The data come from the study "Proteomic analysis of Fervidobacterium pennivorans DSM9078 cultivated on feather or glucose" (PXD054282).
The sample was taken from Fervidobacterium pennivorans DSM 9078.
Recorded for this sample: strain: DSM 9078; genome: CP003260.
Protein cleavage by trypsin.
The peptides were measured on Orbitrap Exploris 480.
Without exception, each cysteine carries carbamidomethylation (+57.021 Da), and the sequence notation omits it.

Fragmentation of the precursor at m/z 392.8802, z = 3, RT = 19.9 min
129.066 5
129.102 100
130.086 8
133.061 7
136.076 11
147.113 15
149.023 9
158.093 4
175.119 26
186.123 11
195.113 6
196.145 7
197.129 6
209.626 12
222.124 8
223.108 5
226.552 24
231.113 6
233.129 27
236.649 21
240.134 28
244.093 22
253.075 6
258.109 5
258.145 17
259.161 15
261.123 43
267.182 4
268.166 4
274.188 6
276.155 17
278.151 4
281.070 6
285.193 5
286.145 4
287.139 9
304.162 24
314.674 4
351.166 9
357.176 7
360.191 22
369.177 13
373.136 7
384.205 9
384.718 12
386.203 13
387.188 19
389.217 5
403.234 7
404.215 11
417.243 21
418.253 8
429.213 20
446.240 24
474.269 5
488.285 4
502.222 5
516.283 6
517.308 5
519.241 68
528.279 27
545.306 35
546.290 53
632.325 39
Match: GKPYVIDQEK (high, 99%)
Modified residues: none
Monoisotopic mass: 1175.6186 Da
Explained intensity: 49%
Cleavages seen: 7 of 9
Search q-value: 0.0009
Protein match: NADH:ubiquinone oxidoreductase, NADH-binding (51 kD) subunit (Ferpe_0861, H9UBT2)
Order not shown by the fragments: G1-K2, P3-Y4
Interpreted peaks:
  129.10 y1-H2O
  130.09 y1-NH3
  136.08 Y immonium
  147.11 y1
  186.12 b2
  258.15 y2-H2O
  276.16 y2
  357.18 internal-IDQ
  360.19 internal-PYV
  373.14 internal-DQE
  386.20 y3-H2O
  387.19 y3-NH3
  389.22 internal-KPY
  404.22 y3
  429.21 b4-NH3
  446.24 b4
  488.29 internal-KPYV
  502.22 y4-NH3
  519.24 y4
  528.28 b5-NH3
  545.31 b5
  632.33 y5